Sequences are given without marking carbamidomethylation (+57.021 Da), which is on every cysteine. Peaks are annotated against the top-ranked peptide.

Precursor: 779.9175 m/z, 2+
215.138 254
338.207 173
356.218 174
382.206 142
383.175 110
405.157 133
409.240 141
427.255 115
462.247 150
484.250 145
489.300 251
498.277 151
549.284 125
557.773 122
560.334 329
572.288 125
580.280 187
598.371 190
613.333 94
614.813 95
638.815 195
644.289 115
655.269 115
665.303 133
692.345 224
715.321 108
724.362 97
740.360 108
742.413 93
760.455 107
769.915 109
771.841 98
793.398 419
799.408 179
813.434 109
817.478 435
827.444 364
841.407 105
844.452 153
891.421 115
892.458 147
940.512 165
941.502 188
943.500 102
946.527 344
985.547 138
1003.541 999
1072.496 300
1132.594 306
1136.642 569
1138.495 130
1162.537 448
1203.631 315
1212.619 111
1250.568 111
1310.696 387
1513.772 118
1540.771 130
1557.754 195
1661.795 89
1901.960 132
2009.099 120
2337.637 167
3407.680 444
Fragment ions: y(5) 489.30; y(6) 560.33; y(8) 760.46; y(9) 817.48; y(9)^2 409.24; y(10) 946.53; y(11) 1003.54; y(12) 1132.59; y(13) 1203.63; b(3) 356.22; b(4) 427.26; y(11)-H2O 985.55; b(3)-H2O 338.21; b(7)-H2O 724.36; a(2) 215.14
Proposed peptides: {"ELIAEGEGSLAALTGK": "near certain"}
Formula: C67H115N17O25; Mass error: -2.9 ppm; Share of listed intensity explained: 33%; Cleavages seen: 8 of 15; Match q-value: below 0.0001; Protein match: Probable cysteine--tRNA ligase (SPAC29E6.06c, Q09860); Position in protein: 301-316; Protein's organism: Schizosaccharomyces pombe; Observed mass: 1557.820 Da

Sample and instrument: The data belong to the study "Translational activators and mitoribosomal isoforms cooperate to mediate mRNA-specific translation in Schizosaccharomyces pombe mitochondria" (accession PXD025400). Organism: Schizosaccharomyces pombe 927. Sample details: material: mitochondria; extract: anti-cMyc immunoprecipitate. The digesting enzyme was trypsin. Note that the instrument was timsTOF Pro.